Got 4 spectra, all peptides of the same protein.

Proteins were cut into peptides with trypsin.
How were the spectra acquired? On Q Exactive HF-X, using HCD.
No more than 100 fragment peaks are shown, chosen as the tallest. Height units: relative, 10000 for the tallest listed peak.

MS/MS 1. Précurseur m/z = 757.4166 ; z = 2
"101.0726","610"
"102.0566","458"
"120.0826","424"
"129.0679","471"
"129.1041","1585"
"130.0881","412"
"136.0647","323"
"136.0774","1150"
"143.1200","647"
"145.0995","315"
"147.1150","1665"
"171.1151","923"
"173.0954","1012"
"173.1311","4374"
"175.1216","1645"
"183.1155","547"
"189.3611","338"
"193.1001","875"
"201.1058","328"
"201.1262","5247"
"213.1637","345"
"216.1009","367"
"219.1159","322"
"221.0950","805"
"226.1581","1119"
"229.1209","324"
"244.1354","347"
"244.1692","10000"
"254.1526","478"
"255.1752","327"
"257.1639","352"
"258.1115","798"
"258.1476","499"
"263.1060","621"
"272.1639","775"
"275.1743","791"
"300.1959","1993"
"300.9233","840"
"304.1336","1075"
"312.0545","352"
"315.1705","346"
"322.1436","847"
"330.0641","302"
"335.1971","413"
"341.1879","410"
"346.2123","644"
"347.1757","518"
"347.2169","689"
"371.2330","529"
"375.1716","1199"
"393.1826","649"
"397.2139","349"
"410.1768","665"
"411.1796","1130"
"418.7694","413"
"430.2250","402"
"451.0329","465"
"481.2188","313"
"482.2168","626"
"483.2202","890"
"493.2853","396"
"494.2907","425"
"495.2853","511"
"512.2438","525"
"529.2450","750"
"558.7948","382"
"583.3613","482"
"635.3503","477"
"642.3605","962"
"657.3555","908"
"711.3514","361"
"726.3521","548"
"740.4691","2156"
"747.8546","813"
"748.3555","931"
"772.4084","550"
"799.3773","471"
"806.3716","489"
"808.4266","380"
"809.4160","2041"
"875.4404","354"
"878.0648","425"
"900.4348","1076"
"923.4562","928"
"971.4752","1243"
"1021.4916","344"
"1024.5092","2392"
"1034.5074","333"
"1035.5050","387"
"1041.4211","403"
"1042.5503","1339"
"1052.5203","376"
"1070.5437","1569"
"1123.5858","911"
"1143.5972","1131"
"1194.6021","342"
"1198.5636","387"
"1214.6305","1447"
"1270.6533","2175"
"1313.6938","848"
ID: TVVATGNVHYLDPK (high)
Ions assigned: y1-18 = 129.1041, y1-17 = 130.0881, immonium Y = 136.0774, internal VA-28 = 143.1200, internal AT-28 = 145.0995, y1 = 147.1150, internal VA = 171.1151, internal AT = 173.0954, a2 = 173.1311, b2-18 = 183.1155, b2 = 201.1262, y2-18 = 226.1581, internal LD = 229.1209, y2 = 244.1692, internal VAT-18 = 254.1526, internal VAT = 272.1639, b3 = 300.1959, y3-18 = 341.1879, b4 = 371.2330, internal HYLD = 529.2450, y5 = 635.3503, y12(2+) = 657.3555, y6 = 772.4084, b10 = 1042.5503, y10 = 1143.5972, y11 = 1214.6305, b12 = 1270.6533, y12 = 1313.6938

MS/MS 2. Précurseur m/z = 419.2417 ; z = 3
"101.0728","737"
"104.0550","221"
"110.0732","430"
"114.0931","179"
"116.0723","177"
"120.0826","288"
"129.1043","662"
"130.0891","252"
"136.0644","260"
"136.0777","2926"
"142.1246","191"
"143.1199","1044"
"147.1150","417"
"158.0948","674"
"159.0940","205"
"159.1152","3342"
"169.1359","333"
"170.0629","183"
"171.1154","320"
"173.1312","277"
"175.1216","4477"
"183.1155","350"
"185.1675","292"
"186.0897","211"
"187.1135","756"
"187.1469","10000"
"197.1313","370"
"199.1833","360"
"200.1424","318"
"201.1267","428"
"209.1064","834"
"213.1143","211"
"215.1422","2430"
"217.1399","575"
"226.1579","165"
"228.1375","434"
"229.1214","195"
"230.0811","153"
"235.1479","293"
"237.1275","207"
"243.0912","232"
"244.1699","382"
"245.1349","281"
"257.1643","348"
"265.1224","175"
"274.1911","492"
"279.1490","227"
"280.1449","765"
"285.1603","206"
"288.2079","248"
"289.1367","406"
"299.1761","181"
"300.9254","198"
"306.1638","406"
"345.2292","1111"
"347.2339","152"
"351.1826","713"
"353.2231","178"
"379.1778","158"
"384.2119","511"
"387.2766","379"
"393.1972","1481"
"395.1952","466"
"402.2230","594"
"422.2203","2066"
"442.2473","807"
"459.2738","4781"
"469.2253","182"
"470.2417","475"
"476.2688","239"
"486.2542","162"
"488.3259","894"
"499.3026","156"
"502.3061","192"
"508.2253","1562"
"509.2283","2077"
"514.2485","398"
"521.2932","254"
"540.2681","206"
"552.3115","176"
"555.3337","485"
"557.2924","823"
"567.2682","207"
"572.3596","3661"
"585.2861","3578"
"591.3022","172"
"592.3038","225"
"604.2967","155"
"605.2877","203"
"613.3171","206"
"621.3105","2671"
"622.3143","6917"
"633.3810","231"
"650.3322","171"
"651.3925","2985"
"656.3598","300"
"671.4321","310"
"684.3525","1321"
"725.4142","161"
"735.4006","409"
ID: AHAAAYVLNAVR (high)
Ions assigned: immonium H = 110.0732, immonium Y = 136.0777, y1-17 = 158.0948, y1 = 175.1216, b2 = 209.1064, y2-17 = 257.1643, y2 = 274.1911, b3 = 280.1449, internal NAV = 285.1603, internal LNA = 299.1761, y3 = 345.2292, b4 = 351.1826, b5 = 422.2203, y4-17 = 442.2473, y4 = 459.2738, y5-17 = 555.3337, a6 = 557.2924, y5 = 572.3596, b6 = 585.2861, a7 = 656.3598, y6 = 671.4321, b7 = 684.3525

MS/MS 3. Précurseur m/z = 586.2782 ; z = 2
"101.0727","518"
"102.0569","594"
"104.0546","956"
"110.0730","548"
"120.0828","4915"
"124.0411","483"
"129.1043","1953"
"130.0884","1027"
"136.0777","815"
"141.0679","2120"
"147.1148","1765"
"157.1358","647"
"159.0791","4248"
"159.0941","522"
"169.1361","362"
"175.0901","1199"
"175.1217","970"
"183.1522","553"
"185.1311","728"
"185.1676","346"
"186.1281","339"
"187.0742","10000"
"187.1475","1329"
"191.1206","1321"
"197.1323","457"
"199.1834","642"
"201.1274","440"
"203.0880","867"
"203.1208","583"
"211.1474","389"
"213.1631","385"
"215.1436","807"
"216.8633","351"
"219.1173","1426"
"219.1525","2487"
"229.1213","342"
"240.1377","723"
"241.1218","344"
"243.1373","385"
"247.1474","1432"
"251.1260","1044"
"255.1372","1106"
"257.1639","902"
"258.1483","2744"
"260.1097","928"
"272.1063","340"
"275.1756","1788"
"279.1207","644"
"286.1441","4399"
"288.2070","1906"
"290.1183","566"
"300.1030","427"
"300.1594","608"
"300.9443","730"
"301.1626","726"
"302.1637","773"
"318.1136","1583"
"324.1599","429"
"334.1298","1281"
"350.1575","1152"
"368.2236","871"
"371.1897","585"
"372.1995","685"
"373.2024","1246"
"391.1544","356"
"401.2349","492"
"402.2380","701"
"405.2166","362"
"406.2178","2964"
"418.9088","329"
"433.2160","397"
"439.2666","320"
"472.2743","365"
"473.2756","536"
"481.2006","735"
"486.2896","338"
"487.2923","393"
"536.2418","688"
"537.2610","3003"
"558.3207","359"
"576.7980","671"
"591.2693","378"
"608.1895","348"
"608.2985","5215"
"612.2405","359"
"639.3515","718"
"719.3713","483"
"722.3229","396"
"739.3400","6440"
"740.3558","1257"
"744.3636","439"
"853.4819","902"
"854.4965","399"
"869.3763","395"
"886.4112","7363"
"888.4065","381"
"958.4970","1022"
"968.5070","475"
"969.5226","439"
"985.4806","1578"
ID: GEVFMAMMQK (high)
Ions assigned: immonium Q = 101.0727, immonium E = 102.0569, immonium M = 104.0546, immonium F = 120.0828, y1-18 = 129.1043, y1-17 = 130.0884, y1 = 147.1148, a2 = 159.0791, b2 = 187.0742, internal EV-28 = 201.1274, internal MA = 203.0880, internal VF-28 = 219.1525, internal EV = 229.1213, internal VF = 247.1474, internal FM-28 = 251.1260, y2-18 = 257.1639, a3 = 258.1483, internal MQ = 260.1097, y2 = 275.1756, internal FM = 279.1207, b3 = 286.1441, internal MAM = 334.1298, internal FMA = 350.1575, internal MMQ = 391.1544, a4 = 405.2166, y3 = 406.2178, b4 = 433.2160, internal FMAM = 481.2006, y4 = 537.2610, y5-17 = 591.2693, y5 = 608.2985, y6 = 739.3400, y7-17 = 869.3763, y7 = 886.4112, y8 = 985.4806

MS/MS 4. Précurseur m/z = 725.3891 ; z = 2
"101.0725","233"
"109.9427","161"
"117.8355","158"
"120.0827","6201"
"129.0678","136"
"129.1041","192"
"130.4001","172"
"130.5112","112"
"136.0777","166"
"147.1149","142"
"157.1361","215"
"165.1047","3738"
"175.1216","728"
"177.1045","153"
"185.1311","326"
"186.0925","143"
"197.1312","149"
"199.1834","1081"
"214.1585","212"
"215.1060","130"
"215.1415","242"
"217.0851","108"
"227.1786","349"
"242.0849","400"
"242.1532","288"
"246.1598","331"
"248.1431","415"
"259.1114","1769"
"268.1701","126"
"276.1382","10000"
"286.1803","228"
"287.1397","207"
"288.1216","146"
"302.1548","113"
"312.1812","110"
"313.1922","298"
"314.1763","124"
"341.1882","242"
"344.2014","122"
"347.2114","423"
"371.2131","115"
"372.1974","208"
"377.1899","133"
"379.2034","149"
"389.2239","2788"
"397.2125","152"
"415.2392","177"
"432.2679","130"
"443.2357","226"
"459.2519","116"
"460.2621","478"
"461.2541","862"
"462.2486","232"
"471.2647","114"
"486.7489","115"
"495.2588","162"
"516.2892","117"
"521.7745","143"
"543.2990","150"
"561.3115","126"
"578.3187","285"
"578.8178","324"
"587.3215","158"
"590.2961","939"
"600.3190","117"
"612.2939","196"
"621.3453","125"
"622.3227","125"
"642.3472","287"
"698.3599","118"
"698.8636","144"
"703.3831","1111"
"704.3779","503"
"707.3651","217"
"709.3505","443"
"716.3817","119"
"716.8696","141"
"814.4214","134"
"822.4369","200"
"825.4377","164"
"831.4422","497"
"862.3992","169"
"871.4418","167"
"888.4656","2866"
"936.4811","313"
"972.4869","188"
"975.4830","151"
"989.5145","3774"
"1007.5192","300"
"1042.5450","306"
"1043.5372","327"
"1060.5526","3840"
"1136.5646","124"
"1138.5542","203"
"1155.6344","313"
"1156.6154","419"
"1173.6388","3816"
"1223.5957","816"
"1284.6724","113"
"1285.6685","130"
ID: LISEANLSYFHR (fairly high)
Ions assigned: immonium F = 120.0827, immonium Y = 136.0777, y1 = 175.1216, a2 = 199.1834, b2 = 227.1786, internal SEA = 288.1216, y2 = 312.1812, y3 = 459.2519, y8-18(2+) = 495.2588, y4 = 622.3227, y5 = 709.3505, p-18(2+) = 716.3817, p-17(2+) = 716.8696, y6 = 822.4369, y7 = 936.4811, y8-18 = 989.5145, y8 = 1007.5192, y9 = 1136.5646, y10 = 1223.5957

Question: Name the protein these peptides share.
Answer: DNA polymerase III PolC-type (polC, A0A1D2JQL0, Brochothrix thermosphacta).

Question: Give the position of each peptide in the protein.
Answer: LISEANLSYFHR (632-643), GEVFMAMMQK (668-677), TVVATGNVHYLDPK (732-745), AHAAAYVLNAVR (1269-1280).

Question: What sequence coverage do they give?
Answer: 3% coverage, from 48 of 1439 residues.